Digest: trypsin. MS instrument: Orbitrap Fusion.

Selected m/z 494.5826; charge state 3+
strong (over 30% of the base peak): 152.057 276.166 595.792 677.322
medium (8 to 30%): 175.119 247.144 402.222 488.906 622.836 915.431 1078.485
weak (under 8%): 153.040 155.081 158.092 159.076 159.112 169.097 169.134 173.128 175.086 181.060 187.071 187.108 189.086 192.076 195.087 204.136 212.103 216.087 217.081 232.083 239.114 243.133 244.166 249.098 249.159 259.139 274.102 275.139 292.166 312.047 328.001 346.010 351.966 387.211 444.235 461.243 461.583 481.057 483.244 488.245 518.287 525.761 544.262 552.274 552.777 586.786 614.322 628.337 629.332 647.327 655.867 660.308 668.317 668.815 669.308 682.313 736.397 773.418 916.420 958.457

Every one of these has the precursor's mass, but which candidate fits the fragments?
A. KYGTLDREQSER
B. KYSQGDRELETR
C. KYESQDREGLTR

B, i.e. KYSQGDRELETR. Number of matched b and y ions: 4 for A, 9 for B and 5 for C.

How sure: 0.99
Explained peaks: 175.119 y1, 276.166 y2, 518.287 y4, 402.222 y6^2, 488.245 y8^2, 552.274 y9^2, 595.792 y10^2, 677.322 y11^2, 292.166 b2, 158.092 y1-17, 259.139 y2-17, 958.457 y8-17, 586.786 y10-18^2, 668.317 y11-18^2, 668.815 y11-17^2, 275.139 b2-17, 488.906 p-17^3, 243.133 int EL